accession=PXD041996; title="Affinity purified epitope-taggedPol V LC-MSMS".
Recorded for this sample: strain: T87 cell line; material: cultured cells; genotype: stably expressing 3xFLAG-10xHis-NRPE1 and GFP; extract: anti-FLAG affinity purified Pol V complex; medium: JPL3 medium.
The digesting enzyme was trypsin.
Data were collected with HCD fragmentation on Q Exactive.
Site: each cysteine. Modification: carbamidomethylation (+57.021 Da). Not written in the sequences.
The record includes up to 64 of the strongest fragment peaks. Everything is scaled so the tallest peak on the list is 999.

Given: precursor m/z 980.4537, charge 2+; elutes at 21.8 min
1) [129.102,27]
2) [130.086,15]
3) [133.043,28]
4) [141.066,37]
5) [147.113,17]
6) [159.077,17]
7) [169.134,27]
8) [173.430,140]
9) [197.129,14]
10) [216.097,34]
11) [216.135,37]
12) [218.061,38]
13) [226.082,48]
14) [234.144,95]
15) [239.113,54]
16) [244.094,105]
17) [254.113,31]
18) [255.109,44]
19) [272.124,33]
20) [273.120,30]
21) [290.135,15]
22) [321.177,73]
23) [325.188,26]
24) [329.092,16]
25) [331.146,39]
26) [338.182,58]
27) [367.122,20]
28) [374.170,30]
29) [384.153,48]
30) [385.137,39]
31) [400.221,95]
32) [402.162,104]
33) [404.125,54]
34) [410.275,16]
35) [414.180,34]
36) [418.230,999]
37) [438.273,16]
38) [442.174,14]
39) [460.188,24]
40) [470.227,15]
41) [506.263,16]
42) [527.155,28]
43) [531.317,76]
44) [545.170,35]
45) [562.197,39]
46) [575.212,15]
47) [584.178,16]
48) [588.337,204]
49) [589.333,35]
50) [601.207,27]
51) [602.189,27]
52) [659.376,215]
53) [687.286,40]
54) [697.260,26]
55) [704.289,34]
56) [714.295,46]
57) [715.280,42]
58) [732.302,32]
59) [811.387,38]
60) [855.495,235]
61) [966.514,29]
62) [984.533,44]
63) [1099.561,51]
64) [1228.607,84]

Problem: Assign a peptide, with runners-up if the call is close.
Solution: GTNECGIEDEPVAGLPSSK - 99%

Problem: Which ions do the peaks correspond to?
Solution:
147.113,y1
234.144,y2
321.177,y3
418.230,y4
531.317,y5
588.337,y6
659.376,y7
855.495,y9
984.533,y10
1099.561,y11
1228.607,y12
159.077,b2
273.120,b3
402.162,b4
562.197,b5
732.302,b7
129.102,y1-H2O
130.086,y1-NH3
216.135,y2-H2O
400.221,y4-H2O
966.514,y10-H2O
141.066,b2-H2O
255.109,b3-H2O
384.153,b4-H2O
385.137,b4-NH3
545.170,b5-NH3
601.207,b6-H2O
602.189,b6-NH3
714.295,b7-H2O
715.280,b7-NH3
374.170,a4
169.134,internal PV-CO
197.129,internal PV
216.097,internal TN
218.061,internal CG
226.082,internal NE-H2O
244.094,internal NE
254.113,internal PSS-H2O
272.124,internal PSS
325.188,internal PVAG
331.146,internal CGI
404.125,internal NEC
438.273,internal PVAGL
460.188,internal ECGI
133.043,Imm-C(cam)

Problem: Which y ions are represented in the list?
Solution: y1, y2, y3, y4, y5, y6, y7, y9, y10, y11 and y12.